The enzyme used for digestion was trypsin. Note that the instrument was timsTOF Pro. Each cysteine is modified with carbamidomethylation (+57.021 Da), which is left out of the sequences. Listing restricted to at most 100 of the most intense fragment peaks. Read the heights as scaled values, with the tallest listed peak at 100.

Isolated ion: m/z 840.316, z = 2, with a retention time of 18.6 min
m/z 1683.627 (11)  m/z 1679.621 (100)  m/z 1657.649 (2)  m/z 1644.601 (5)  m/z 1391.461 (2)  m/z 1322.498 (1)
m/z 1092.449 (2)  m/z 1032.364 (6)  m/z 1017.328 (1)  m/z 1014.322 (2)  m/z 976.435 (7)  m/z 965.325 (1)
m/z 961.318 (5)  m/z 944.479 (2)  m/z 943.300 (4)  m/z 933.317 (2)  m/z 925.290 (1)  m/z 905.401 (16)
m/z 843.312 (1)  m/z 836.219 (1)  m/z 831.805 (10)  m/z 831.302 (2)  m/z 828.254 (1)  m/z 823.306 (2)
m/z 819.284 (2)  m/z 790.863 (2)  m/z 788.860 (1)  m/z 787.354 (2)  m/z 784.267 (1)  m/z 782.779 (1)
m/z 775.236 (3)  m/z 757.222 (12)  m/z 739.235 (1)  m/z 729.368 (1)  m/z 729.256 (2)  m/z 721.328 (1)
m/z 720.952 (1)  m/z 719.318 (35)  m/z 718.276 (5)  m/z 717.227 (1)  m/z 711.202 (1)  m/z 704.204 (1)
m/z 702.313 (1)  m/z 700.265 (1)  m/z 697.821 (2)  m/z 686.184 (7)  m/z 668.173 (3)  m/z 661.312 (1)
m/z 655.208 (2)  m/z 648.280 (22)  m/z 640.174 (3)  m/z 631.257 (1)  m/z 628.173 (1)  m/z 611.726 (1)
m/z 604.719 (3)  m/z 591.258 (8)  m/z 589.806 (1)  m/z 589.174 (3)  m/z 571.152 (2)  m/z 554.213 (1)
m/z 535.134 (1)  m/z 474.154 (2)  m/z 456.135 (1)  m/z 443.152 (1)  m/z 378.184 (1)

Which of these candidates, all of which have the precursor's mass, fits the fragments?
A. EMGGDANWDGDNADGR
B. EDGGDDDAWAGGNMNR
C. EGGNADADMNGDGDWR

The answer is B.

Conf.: 99%
Marked peaks: 591.258 -> y(5); 648.280 -> y(6); 719.318 -> y(7); 905.401 -> y(8); 976.435 -> y(9); 718.276 -> y(14)(2+); 474.154 -> b(5); 589.174 -> b(6); 704.204 -> b(7); 775.236 -> b(8); 961.318 -> b(9); 1032.364 -> b(10); 1391.461 -> b(14); 631.257 -> y(6)-NH3; 456.135 -> b(5)-H2O; 571.152 -> b(6)-H2O; 686.184 -> b(7)-H2O; 757.222 -> b(8)-H2O; 943.300 -> b(9)-H2O; 933.317 -> a(9); 831.302 -> parent-H2O(2+); 831.805 -> parent-NH3(2+); 1679.621 -> parent